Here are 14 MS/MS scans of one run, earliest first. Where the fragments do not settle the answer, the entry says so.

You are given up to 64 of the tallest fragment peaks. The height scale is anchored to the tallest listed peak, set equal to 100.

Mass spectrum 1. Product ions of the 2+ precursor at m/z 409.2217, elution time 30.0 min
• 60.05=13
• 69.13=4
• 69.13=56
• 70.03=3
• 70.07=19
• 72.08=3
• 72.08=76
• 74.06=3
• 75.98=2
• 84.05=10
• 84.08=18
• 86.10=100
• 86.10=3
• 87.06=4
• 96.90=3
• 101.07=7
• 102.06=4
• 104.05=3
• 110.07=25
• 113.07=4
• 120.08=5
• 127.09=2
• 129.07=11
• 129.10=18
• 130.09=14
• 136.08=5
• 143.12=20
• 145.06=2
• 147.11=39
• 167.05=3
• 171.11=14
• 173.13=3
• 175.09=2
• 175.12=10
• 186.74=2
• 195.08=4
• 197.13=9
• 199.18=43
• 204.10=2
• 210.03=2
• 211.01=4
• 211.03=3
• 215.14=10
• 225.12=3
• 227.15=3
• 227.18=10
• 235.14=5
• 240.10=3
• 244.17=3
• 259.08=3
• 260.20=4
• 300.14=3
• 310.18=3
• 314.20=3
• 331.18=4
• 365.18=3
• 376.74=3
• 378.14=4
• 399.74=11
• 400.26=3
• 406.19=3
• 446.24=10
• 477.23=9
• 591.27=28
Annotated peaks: none
First choice: unassigned

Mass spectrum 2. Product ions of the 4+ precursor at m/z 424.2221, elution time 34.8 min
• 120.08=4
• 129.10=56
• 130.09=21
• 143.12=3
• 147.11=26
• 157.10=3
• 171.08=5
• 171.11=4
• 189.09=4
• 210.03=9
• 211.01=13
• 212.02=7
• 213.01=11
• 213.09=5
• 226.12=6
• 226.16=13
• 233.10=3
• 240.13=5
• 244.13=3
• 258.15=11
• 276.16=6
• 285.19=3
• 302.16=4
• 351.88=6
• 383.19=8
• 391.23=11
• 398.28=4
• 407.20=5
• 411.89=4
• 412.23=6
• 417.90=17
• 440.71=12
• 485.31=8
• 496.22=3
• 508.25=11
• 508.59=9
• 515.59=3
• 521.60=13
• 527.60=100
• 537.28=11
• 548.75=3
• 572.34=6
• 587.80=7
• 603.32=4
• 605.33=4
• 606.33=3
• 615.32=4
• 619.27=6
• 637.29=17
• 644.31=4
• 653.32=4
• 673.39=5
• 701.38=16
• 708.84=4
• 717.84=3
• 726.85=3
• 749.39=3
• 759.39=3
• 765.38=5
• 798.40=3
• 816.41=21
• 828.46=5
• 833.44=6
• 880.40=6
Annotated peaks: none
First choice: unassigned

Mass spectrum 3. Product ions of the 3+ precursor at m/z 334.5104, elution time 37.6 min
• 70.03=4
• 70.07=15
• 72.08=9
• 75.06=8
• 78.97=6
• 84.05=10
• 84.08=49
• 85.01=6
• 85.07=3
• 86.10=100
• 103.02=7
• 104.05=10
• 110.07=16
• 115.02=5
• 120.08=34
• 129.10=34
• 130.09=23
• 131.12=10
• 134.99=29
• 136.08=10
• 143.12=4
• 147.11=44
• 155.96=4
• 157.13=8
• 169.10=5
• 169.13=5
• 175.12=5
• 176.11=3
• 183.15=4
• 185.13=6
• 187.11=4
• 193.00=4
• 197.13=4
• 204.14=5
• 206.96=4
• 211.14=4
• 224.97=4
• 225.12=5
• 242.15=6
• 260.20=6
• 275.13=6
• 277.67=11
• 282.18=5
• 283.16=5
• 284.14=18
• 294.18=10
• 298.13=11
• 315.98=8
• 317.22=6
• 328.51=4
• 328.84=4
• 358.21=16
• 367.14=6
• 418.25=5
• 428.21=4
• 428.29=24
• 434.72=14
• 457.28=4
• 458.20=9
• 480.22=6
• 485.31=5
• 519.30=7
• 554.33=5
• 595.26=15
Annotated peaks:
* 84.08 = immonium K-17
* 86.10 = immonium L/I
* 110.07 = immonium H
* 120.08 = immonium F
* 129.10 = y1-18
* 130.09 = y1-17
* 147.11 = y1
* 204.14 = y3(2+)
* 294.18 = y2
* 298.13 = b5(2+)
* 328.51 = prec-18(3+)
* 328.84 = prec-18(3+)+i
* 428.21 = b7(2+)
* 458.20 = b4
* 595.26 = b5
First choice: [Acetyl]-GSRDHLFK
Certainty: 0.40

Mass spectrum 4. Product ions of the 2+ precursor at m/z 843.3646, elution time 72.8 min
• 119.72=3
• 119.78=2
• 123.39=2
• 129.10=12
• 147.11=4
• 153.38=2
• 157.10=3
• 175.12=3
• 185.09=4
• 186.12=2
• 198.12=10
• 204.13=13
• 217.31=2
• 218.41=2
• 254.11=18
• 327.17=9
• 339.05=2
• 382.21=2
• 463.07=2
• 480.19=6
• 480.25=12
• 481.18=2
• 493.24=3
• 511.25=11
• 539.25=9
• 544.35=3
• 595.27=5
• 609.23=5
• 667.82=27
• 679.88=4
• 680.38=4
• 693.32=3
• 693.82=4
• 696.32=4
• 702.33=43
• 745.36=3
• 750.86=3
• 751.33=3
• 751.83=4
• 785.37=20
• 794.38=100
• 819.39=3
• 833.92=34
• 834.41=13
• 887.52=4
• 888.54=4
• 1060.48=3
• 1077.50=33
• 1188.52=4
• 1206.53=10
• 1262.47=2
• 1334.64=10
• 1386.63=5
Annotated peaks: none
First choice: unidentified

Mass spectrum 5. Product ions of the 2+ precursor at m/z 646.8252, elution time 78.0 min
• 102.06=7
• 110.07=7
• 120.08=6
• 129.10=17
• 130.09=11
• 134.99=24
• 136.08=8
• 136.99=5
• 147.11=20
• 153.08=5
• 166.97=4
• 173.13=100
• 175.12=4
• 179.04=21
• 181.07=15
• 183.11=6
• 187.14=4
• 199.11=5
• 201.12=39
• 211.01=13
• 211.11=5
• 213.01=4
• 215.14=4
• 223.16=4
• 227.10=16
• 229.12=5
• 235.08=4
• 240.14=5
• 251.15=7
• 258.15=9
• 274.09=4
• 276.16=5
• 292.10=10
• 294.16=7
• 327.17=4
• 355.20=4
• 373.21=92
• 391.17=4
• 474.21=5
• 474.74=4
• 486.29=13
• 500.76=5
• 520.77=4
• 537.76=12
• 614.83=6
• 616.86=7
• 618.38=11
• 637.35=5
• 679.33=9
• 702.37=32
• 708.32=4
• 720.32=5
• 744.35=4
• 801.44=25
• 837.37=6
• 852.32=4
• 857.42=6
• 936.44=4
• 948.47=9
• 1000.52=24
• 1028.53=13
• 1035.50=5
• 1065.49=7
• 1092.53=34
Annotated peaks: none
First choice: none found

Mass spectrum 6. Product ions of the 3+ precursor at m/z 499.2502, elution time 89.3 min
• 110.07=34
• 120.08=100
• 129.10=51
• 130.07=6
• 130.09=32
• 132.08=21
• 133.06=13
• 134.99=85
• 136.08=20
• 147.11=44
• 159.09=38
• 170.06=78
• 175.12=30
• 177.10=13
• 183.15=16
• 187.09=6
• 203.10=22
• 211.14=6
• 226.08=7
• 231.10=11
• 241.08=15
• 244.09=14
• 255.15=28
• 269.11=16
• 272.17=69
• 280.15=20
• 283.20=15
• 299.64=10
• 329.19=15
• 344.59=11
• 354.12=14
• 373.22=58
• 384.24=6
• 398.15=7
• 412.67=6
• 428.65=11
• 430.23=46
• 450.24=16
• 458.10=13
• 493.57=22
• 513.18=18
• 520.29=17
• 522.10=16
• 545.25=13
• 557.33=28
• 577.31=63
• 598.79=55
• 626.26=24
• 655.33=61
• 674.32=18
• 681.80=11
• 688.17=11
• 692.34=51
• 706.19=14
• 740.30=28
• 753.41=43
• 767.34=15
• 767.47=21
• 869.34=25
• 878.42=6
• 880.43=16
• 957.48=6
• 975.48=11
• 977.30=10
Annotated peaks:
* 120.08 = immonium F
* 129.10 = y1-18
* 130.07 = y2-17(2+)
* 130.09 = y1-17
* 136.08 = immonium Y
* 147.11 = y1
* 159.09 = immonium W
* 272.17 = a2
* 430.23 = y4
* 493.57 = prec-17(3+)
* 545.25 = y5
* 598.79 = y10(2+)
* 655.33 = y11(2+)
First choice: WIARNFYDGPEK
Certainty: 0.90
Bond coverage: 5 of 11 | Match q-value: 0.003 | Protein: NADH dehydrogenase [ubiquinone] 1 beta subcomplex subunit 5, mitochondrial (Ndufb5, Q9CQH3) | Order taken from the database: A3-Y7, G9-E11

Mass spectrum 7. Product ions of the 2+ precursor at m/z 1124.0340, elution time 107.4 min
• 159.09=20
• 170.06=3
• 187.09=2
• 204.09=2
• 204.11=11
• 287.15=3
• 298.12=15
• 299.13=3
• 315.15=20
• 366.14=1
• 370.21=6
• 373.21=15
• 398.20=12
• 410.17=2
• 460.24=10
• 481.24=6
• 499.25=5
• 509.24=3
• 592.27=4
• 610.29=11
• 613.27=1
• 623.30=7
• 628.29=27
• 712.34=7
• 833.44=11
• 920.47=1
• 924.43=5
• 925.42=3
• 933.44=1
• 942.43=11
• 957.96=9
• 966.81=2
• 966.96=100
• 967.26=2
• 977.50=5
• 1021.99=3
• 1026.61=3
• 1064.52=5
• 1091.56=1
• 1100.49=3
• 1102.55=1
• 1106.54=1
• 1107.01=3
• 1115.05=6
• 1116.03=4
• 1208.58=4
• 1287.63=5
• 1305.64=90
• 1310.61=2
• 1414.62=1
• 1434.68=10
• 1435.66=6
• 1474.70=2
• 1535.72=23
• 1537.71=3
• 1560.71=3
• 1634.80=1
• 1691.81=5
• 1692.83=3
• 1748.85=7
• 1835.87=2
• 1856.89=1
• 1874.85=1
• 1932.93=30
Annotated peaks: none
First choice: no confident match

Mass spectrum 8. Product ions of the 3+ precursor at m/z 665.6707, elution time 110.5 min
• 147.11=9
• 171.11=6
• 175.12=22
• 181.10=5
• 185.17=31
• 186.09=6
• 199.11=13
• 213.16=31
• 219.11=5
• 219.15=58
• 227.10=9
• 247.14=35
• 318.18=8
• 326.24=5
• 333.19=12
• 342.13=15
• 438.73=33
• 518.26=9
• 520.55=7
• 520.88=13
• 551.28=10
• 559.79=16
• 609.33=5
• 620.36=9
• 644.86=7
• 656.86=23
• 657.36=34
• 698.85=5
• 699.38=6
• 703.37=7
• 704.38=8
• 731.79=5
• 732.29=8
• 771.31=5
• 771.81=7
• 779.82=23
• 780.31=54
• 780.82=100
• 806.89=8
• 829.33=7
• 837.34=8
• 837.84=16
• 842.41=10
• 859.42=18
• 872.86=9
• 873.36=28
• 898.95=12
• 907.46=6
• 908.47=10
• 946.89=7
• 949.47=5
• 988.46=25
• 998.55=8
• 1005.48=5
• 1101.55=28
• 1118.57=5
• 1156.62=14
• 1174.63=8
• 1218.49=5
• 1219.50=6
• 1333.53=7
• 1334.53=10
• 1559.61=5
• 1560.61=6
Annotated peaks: none
First choice: none found

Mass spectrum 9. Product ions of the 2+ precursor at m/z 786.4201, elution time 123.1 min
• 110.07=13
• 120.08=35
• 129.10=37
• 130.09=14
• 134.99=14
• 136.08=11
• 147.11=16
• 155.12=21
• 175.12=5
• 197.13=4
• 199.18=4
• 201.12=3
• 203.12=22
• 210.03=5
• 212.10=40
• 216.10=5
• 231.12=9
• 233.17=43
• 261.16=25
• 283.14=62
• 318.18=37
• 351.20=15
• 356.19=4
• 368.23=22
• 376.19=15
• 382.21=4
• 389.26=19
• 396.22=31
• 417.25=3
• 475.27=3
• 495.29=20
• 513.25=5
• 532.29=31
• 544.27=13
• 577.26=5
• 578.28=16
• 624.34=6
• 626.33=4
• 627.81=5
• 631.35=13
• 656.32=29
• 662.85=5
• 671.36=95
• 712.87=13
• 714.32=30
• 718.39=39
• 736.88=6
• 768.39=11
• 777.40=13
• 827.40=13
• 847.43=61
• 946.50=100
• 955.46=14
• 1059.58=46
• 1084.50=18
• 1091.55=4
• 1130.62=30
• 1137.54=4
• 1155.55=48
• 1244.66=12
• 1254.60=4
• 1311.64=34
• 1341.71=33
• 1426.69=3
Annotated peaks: none
First choice: no reliable match

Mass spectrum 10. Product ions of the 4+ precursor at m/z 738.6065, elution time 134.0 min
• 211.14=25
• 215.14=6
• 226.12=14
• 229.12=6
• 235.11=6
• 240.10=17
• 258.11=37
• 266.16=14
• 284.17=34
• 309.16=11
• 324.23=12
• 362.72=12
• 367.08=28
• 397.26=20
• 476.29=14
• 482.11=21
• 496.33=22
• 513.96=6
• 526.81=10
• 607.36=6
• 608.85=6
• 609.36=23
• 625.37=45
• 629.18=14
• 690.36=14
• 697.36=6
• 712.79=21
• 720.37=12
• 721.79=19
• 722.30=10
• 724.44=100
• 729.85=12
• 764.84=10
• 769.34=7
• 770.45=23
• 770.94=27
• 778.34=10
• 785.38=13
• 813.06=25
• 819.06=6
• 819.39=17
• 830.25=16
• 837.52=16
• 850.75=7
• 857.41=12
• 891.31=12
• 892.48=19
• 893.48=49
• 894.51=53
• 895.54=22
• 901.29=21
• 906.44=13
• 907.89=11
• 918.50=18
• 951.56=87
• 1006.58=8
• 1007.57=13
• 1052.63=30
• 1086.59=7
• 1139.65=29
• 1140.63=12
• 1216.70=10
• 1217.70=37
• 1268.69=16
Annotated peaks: none
First choice: none found

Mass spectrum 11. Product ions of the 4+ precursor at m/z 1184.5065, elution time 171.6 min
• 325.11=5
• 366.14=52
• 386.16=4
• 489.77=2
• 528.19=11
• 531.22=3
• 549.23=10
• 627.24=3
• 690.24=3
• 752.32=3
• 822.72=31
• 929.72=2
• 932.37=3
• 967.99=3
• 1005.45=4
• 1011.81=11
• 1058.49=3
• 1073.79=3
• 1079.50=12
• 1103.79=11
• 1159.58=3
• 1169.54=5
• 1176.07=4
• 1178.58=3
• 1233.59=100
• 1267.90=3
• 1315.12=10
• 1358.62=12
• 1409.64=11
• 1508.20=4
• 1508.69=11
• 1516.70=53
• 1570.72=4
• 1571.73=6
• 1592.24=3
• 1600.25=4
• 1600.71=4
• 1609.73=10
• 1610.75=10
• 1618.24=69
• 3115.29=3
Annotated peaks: none
First choice: unknown

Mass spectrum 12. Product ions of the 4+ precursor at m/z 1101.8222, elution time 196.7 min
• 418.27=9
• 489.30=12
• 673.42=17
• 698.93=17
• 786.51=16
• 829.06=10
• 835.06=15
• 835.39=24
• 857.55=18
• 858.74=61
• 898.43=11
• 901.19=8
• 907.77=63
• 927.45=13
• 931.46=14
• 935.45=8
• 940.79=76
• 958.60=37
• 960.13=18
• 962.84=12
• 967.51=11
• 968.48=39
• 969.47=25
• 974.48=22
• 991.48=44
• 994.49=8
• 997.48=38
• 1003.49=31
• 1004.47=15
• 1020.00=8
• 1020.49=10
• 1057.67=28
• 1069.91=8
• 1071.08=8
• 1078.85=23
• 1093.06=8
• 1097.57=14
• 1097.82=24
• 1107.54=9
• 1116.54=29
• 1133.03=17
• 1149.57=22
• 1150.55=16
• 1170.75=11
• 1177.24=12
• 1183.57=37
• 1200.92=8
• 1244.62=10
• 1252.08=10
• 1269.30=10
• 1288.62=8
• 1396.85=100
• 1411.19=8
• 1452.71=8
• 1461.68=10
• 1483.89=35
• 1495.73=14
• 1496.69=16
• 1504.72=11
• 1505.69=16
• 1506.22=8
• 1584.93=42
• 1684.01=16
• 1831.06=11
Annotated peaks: none
First choice: unidentified

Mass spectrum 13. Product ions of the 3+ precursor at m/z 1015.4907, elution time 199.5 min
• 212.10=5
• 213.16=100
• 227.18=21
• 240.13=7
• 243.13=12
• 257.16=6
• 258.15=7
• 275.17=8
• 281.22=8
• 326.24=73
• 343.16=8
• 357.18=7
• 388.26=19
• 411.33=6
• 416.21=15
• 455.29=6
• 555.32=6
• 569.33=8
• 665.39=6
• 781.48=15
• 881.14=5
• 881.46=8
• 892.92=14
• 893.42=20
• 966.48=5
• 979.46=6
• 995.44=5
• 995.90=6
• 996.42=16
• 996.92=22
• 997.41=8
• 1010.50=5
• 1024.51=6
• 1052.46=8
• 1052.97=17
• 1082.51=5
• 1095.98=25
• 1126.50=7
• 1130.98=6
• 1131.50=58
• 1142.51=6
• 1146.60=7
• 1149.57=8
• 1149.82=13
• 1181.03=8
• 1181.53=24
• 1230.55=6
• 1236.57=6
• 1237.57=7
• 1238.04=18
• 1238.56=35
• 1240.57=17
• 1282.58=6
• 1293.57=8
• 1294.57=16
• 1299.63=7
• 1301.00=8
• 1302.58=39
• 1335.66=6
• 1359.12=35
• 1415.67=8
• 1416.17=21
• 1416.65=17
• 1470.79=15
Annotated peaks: none
First choice: unknown

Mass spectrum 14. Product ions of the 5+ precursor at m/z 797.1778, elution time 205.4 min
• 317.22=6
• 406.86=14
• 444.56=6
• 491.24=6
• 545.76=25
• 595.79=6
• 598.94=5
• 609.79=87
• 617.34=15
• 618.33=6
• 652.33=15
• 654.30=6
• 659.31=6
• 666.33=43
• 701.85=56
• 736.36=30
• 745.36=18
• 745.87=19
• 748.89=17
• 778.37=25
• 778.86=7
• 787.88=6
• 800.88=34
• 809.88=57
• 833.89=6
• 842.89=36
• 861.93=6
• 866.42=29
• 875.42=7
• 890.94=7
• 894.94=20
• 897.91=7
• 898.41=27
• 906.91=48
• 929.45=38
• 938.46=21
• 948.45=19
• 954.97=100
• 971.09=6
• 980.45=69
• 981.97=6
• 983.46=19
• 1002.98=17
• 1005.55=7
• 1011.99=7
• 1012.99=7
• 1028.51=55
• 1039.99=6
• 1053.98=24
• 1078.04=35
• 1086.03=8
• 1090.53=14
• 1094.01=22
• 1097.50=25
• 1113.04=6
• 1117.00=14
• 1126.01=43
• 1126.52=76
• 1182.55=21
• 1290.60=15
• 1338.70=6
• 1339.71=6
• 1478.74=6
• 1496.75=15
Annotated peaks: none
First choice: no reliable match

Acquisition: This one is from Mus musculus. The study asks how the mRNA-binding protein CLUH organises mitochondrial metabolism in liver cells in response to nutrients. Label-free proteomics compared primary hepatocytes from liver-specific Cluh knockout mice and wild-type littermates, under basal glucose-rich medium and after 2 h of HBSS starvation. Sample details: material: primary hepatocytes; genotype: liver-specific Cluh knockout. Digestion was done with trypsin. Fragmentation: HCD; instrument: Q Exactive.